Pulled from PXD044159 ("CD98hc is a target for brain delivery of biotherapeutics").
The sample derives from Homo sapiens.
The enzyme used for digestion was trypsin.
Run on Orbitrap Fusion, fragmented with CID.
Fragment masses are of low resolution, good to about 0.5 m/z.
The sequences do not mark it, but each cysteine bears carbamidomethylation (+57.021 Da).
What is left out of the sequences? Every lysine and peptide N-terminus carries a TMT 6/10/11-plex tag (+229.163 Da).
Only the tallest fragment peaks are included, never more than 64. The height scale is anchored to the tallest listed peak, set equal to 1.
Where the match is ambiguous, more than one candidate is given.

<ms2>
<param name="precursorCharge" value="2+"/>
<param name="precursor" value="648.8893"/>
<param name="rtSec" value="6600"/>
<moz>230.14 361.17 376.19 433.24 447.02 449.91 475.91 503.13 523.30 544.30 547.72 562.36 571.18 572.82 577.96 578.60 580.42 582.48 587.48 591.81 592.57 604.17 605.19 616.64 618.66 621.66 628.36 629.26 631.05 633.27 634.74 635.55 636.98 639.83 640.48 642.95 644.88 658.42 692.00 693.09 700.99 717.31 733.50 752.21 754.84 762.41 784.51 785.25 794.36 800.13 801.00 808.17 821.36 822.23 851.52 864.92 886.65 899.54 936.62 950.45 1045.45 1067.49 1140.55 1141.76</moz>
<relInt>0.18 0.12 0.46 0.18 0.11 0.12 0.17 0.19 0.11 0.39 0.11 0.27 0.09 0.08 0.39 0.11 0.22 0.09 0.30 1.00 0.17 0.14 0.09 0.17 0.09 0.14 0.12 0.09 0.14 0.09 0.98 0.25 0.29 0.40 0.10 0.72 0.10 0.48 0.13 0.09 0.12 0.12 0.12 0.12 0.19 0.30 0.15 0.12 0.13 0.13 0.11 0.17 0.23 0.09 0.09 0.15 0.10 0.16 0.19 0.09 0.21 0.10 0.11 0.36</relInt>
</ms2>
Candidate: MAATLFGK
Estimated confidence: 0.90
Mods: only the fixed ones; Formula: C54[13C]8H103N11[15N]2O14S; Precursor error: -2.8 ppm; Matched intensity: 18%; Protein: Regulator of microtubule dynamics protein 2 (RMDN2, Q96LZ7); Position in protein: 326-333; Species: Homo sapiens; Precursor neutral mass: 1295.764 Da; Order not shown by the fragments: none
Fragment matches:
- 376.19: y1
- 639.83: parent-H2O^2
- 562.36: y3-H2O
- 580.42: y3
- 936.62: y7
- 503.13: b3
- 433.24: y2
- 604.17: b4
- 794.36: y5
- 361.17: b1
- 717.31: b5